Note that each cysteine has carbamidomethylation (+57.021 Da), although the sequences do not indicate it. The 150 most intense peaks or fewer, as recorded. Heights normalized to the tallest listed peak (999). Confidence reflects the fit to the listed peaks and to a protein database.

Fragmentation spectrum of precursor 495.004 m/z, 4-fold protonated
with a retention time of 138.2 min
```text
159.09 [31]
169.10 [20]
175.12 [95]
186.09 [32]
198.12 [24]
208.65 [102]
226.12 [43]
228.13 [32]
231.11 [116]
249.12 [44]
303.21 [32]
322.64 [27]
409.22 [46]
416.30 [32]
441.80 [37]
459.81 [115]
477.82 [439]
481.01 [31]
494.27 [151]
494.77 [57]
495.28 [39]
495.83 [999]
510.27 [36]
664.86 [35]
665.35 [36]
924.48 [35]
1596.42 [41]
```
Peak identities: 175.12 y_1, 208.65 y_3(2+), 249.12 a_2, 303.21 y_2, 409.22 int(AVHT), 416.30 y_3, 664.86 y_11(2+), 924.48 y_7
Ranking:
1. EFPQFPAVHTYEDLKR: very likely
PTMs: none; Theoretical neutral mass: 1975.9792 Da; Share of listed intensity explained: 15%; Backbone bonds with an ion: 5 of 15; Protein: Phosphoserine phosphatase ThrH (thrH, Q9I2Y2); Protein positions: 178-193; Measured neutral mass: 1975.987 Da

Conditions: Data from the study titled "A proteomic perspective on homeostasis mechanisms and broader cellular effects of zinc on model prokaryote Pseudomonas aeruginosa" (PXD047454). Organism of origin: Pseudomonas aeruginosa PAO1. Experimental condition: material: cells; medium: M9 minimal medium; time: 16 h (mid-log phase). Protease: trypsin. Recorded on Q Exactive.